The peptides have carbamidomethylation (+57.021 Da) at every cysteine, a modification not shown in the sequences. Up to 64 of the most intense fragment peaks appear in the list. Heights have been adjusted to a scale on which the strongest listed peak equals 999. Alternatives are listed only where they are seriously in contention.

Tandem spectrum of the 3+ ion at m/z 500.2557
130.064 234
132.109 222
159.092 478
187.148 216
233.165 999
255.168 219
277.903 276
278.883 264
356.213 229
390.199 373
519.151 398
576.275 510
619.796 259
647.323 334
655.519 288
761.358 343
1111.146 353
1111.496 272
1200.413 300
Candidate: FIKWYNAWNEK
Posterior probability: 0.99
Mods: none | Mass error: +3.2 ppm | Explained intensity: 50% | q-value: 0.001 | Source protein: C-X-C motif chemokine 14 (Cxcl14, Q9WUQ5) | Protein positions: 83-93 | Taxon: Mus musculus | Measured neutral mass: 1497.745 Da | Residues whose order the peaks leave open: F1-I2, K3-Y5, N9-K11
Annotation: 159.092 is immonium W, 233.165 is a2, 390.199 is y3, 576.275 is y4, 619.796 is y9++, 647.323 is y5, 761.358 is y6

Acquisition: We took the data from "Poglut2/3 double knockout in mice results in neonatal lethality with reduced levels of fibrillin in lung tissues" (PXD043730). The sample was obtained from Mus musculus. Proteolysis was carried out with trypsin. Measured on Q Exactive (HCD).